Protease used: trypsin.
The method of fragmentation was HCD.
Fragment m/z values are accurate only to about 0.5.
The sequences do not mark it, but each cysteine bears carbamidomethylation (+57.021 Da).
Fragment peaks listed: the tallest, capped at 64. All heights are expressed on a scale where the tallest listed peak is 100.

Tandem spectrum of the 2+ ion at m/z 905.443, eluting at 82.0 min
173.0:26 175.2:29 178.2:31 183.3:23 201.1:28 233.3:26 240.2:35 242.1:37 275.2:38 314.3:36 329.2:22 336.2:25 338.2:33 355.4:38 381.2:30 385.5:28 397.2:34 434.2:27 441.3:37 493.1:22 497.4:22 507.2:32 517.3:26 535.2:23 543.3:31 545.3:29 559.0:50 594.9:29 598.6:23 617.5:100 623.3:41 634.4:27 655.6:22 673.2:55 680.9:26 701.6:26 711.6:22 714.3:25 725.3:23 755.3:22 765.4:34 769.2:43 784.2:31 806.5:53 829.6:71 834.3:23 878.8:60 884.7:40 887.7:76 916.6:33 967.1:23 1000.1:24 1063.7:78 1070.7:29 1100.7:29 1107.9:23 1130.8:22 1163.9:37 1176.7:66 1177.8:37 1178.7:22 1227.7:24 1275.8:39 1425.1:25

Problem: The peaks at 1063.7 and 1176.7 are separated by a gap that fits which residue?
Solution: The residue matching the gap of 113.0 is leucine or isoleucine (L/I), residue mass 113.1.

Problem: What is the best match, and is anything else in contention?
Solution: TGTQFVLFSPDGQDAAR
Match confidence: 0.99

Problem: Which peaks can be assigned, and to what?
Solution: y1 175.2, y6 617.5, y8 829.6, y9 916.6, y10 1063.7, y11 1176.7, y12 1275.8, b6 634.4, b5-H2O 517.3, y11 M+1 1177.8